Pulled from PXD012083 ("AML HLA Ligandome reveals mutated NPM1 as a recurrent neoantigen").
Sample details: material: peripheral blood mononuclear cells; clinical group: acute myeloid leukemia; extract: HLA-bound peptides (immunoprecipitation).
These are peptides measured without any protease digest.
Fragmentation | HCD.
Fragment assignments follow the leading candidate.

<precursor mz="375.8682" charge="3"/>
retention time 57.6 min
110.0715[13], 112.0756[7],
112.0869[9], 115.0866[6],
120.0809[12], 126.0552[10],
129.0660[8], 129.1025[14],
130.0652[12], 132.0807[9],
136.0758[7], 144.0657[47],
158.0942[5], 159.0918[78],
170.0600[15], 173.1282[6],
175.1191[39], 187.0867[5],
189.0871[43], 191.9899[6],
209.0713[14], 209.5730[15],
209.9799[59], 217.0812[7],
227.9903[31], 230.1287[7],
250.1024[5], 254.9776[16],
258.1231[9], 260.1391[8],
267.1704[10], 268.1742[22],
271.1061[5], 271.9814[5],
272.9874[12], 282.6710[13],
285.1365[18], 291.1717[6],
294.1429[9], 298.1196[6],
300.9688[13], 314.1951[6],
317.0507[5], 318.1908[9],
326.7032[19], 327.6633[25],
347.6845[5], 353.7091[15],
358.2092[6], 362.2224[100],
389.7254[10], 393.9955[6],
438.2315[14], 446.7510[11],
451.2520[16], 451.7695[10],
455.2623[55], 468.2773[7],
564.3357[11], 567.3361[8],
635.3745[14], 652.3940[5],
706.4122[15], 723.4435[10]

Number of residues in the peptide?
It contains 9 residues.

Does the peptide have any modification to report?
No reportable modification.

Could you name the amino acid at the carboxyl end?
Arginine [R].

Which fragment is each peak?
175.1191,y1
468.2773,y3
652.3940,y5
326.7032,y5++
723.4435,y6
362.2224,y6++
455.2623,y7++
217.0812,b2
158.0942,y1-NH3
314.1951,y2-NH3
451.2520,y3-NH3
564.3357,y4-NH3
282.6710,y4-NH3++
635.3745,y5-NH3
318.1908,y5-NH3++
706.4122,y6-NH3
353.7091,y6-NH3++
446.7510,y7-NH3++
189.0871,a2
230.1287,internal-WA-CO
258.1231,internal-WA
110.0715,imm(H)
112.0869,imm(R-NH3)
159.0918,imm(W)

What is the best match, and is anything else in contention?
{"DTWAALHRR": "high"}

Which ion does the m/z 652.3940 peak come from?
The peak at m/z 652.3940 comes from y5, that is, the last 5 residues (ALHRR), charge 1+.